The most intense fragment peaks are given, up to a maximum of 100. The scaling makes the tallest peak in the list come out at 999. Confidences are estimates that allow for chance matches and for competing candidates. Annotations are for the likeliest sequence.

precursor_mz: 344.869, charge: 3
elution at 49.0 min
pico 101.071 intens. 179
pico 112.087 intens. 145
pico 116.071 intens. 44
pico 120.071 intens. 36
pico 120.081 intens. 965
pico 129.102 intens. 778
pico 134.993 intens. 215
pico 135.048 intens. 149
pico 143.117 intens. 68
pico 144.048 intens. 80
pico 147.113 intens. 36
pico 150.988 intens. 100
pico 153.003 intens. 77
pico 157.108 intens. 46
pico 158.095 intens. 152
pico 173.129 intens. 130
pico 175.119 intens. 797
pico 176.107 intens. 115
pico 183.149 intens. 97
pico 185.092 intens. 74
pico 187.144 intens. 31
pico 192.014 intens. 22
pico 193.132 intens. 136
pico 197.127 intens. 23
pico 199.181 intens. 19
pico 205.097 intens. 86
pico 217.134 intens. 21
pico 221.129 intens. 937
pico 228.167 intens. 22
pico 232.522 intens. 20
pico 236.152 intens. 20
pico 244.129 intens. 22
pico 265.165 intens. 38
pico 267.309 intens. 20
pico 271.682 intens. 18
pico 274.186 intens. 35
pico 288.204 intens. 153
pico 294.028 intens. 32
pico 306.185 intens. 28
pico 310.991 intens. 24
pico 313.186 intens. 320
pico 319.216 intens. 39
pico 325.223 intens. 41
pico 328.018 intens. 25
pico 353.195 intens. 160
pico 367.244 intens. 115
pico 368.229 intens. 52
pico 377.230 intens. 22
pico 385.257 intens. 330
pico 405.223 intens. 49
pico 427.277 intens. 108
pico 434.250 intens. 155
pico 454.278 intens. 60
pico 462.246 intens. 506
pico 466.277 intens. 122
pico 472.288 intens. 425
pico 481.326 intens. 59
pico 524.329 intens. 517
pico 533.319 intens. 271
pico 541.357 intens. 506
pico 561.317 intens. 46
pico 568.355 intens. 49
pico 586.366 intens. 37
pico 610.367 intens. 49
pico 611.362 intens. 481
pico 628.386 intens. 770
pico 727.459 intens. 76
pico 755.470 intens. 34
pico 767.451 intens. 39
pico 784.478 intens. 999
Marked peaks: 175.119 = y1 +R, 288.204 = y2 +L, 385.257 = y3 +P, 193.132 = y3 2+, 472.288 = y4 +S, 628.386 = y6 +GV, 405.223 = b3 +RTF, 462.246 = b4 +G, 561.317 = b5 +V, 157.108 = y1-H2O, 158.095 = y1-NH3, 367.244 = y3-H2O, 368.229 = y3-NH3, 454.278 = y4-H2O, 610.367 = y6-H2O, 377.230 = a3, 434.250 = a4, 533.319 = a5, 185.092 = int(SP), 205.097 = int(FG), 244.129 = int(GVS), 112.087 = R-NH3 immonium, 120.081 = F immonium
Matches: {"RTFGVSPLR": 0.99}
Calculated mass: 1031.5876 Da | Share of listed intensity explained: 44% | Backbone bonds with an ion: 6 of 8 | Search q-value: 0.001 | Termini: one end was not made by the enzyme

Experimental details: Protein digestion was performed with trypsin. These spectra were measured on Q Exactive HF.